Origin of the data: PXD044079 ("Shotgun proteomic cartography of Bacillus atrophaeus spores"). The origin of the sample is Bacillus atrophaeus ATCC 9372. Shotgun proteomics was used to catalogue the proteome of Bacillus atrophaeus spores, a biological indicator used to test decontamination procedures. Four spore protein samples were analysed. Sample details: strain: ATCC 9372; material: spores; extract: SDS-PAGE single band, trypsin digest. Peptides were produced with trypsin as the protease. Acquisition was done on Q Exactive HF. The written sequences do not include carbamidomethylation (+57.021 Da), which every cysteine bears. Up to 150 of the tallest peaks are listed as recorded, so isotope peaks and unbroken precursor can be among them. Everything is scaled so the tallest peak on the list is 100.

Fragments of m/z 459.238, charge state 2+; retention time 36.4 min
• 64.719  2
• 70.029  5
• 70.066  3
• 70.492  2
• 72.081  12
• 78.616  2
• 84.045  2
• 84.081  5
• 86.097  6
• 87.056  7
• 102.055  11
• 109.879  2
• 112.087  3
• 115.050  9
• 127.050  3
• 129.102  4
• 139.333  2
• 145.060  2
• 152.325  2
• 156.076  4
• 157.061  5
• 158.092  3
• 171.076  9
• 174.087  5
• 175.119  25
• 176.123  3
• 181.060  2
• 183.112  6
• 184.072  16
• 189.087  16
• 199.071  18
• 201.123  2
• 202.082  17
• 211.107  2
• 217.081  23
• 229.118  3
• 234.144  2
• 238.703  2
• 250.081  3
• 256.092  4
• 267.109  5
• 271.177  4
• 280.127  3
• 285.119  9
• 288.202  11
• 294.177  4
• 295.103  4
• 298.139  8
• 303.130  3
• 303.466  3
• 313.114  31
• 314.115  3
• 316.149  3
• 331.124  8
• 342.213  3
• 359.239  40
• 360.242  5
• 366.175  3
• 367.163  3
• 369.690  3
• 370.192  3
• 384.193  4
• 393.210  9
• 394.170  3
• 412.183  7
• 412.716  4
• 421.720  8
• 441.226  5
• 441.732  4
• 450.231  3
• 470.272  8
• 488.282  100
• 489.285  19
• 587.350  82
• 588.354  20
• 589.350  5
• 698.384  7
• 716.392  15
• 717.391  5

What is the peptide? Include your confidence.
GGSEVEALR
Posterior probability: 99%
Close rivals: none found

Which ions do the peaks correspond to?
72.081 is imm V | 84.045 is imm E-18 | 86.097 is imm L/I | 87.056 is a_2 | 102.055 is imm E | 112.087 is imm R-17 | 115.050 is b_2 | 127.050 is int(GS-18) | 145.060 is int(GS) | 158.092 is y_1-17 | 174.087 is a_3 | 175.119 is y_1 | 176.123 is y_1 13C | 184.072 is b_3-18 | 189.087 is int(SE-28) | 199.071 is int(SE-18) | 201.123 is int(EV-28) | 202.082 is b_3 | 211.107 is int(EV-18) | 217.081 is int(SE) | 229.118 is int(EV) | 271.177 is y_2-17 | 288.202 is y_2 | 294.177 is y_5(2+) | 298.139 is int(SEV-18) | 303.130 is a_4 | 313.114 is b_4-18 | 314.115 is b_4-18 13C | 316.149 is int(SEV) | 331.124 is b_4 | 342.213 is y_3-17 | 359.239 is y_3 | 360.242 is y_3 13C | 393.210 is y_7-18(2+) | 412.183 is b_5-18 | 421.720 is y_8-18(2+) | 450.231 is p-18(2+) | 470.272 is y_4-18 | 488.282 is y_4 | 489.285 is y_4 13C | 587.350 is y_5 | 588.354 is y_5 13C | 698.384 is y_6-18 | 716.392 is y_6 | 717.391 is y_6 13C

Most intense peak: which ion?
m/z 488.282 corresponds to y_4, i.e. the last 4 residues (EALR), charge 1+.